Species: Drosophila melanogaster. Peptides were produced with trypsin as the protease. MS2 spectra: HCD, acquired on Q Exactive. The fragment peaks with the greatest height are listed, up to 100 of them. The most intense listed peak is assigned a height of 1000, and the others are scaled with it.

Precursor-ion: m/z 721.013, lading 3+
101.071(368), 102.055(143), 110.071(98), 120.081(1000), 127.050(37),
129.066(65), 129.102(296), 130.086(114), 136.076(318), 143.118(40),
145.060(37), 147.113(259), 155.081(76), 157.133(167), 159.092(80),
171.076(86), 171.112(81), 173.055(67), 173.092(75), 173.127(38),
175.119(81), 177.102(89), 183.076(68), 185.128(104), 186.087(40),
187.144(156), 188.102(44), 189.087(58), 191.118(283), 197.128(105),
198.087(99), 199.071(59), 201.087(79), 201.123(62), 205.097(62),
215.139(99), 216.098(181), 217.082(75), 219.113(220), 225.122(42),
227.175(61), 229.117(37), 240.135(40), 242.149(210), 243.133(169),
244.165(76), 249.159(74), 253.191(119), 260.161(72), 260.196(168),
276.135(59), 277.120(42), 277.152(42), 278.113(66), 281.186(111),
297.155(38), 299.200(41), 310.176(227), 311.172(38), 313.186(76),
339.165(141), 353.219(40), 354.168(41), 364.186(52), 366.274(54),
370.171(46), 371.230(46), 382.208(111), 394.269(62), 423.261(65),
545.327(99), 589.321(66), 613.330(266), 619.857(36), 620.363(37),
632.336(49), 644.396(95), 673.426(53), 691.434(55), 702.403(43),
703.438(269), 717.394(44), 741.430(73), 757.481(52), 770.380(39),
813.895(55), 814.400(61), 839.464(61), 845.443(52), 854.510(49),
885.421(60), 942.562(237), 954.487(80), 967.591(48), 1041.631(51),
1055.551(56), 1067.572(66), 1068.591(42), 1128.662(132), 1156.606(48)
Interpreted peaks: 147.113: y1, 260.196: y2, 589.321: y5, 702.403: y6, 839.464: y7, 954.487: y8, 1067.572: y9, 770.380: y13²⁺, 813.895: y14²⁺, 219.113: b2, 129.102: y1-H2O, 130.086: y1-NH3, 371.230: y3-H2O, 632.336: y11-H2O²⁺, 191.118: a2, 102.055: E immonium, 110.071: H immonium, 120.081: F immonium, 814.400: y14²⁺ M+1
Peptide call: FATNTSEEDVIDHLAEELK
Confidence: 99%
Molecular formula: C93H145N23O36 | Matched intensity: 31% | Bond coverage: 10 of 18 | Protein match: GH11843p (Dmel\CG13928, Q9W0C3) | Protein positions: 163-181 | Species: Drosophila melanogaster | Order taken from the database: F1-A2, T3-T5, E7-V10, A15-E17